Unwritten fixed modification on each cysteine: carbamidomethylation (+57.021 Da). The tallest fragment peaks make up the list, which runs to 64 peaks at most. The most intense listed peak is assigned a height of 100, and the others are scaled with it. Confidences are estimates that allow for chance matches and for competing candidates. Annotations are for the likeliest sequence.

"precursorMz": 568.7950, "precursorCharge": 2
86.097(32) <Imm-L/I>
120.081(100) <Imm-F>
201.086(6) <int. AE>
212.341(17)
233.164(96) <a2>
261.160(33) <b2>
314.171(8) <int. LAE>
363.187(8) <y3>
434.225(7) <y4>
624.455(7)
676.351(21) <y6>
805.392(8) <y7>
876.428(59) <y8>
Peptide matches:
1. FLAELEASEK: 99%
Mods: none
Monoisotopic mass: 1135.5761 Da
Backbone bonds with an ion: 5 of 9
Measured neutral mass: 1135.575 Da

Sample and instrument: The sample was obtained from Microbacterium sp. Conditions of this sample: strain: Viu2A. Proteolysis was carried out with trypsin. Analysis was carried out on Q Exactive HF.